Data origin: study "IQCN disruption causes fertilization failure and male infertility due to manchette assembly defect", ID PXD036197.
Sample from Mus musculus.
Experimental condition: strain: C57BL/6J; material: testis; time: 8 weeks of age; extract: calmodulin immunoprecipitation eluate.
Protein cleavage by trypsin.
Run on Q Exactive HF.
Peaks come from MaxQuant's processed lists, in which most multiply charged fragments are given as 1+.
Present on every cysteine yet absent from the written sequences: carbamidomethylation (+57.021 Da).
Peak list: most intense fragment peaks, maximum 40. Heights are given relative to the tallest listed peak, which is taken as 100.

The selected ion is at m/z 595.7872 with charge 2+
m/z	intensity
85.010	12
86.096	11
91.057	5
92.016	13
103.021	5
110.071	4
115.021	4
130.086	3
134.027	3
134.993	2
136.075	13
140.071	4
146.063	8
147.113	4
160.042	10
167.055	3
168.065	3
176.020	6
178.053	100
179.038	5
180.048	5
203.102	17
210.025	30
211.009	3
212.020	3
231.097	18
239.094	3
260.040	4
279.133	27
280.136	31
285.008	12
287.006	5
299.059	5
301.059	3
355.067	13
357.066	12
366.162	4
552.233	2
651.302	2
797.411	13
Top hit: TEYPMHWVK, probability 35%
Fragment ions: imm H at 110.071; y1-NH3 at 130.086; imm Y at 136.075; y1 at 147.113; a2 at 203.102; b2 at 231.097; a3 at 366.162; y6 at 797.411